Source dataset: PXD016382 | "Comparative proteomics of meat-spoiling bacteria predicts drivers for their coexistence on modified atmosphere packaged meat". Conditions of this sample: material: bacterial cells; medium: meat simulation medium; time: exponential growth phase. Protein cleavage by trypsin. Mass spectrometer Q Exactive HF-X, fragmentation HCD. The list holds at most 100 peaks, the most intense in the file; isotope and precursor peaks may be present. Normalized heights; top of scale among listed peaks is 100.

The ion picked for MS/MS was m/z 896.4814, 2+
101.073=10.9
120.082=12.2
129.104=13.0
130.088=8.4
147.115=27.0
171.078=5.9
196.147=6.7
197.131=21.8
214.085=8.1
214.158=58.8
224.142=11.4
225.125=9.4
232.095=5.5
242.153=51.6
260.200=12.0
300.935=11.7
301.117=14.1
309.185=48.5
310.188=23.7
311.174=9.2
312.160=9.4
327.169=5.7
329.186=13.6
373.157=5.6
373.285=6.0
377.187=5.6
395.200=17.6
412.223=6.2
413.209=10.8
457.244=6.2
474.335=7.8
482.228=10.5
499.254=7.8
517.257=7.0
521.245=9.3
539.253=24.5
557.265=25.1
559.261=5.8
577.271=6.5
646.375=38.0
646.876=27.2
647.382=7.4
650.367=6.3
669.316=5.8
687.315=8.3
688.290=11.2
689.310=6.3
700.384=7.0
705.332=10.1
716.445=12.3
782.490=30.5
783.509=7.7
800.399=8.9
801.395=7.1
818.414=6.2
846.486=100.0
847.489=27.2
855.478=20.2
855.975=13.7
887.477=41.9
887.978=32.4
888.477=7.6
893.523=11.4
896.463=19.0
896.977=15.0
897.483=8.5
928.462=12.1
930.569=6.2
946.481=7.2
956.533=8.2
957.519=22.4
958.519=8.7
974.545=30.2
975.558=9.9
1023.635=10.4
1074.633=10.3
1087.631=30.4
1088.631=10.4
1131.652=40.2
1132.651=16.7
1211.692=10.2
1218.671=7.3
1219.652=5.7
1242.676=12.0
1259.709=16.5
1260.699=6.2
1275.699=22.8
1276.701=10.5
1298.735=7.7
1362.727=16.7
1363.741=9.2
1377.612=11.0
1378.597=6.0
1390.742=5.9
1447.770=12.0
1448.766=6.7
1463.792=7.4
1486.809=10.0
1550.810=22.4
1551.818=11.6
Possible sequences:
1. QLSTSGMIQPM(ox)QTLIK (confidence 99%)
Explained intensity: 56%
Backbone bonds with an ion: 12 of 15
Order not shown by the fragments: Q1-L2, P10-Q12
Assigned peaks: 147.12 = y1 +K, 260.20 = y2 +I, 373.29 = y3 +L, 474.34 = y4 +T, 846.49 = y7 +PM(ox)Q, 974.55 = y8 +Q, 1087.63 = y9 +I, 1218.67 = y10 +M, 1275.70 = y11 +G, 1362.73 = y12 +S, 1550.81 = y14 +ST, 242.15 = b2 +QL, 329.19 = b3 +S, 705.33 = b7, 818.41 = b8 +I, 946.48 = b9 +Q, 129.10 = y1-18, 130.09 = y1-17, 782.49 = y7-64, 956.53 = y8-18, 957.52 = y8-17, 1023.64 = y9-64, 1211.69 = y11-64, 1298.74 = y12-64, 1486.81 = y14-64, 224.14 = b2-18, 225.13 = b2-17, 311.17 = b3-18, 312.16 = b3-17, 412.22 = b4-18, 413.21 = b4-17, 499.25 = b5-18, 557.27 = b6-17, 687.32 = b7-18, 800.40 = b8-18, 928.46 = b9-18, 101.07 = a1, 214.16 = a2, 887.48 = precursor-18^2, 373.16 = internal QPM(ox), 847.49 = y7 M+1, 887.98 = precursor-18^2 M+1, 888.48 = precursor-18^2 M+2, 958.52 = y8-17 M+1, 1088.63 = y9 M+1, 1276.70 = y11 M+1, 1363.74 = y12 M+1, 1551.82 = y14 M+1
Probable second peptide in the scan: GSSLGMQGGSTLTQQLVK/2 at m/z 896.48, with 232.10 = b3, 930.57 = y8, 1074.63 = y10, 1131.65 = y11, 1259.71 = y12, 1447.77 = y14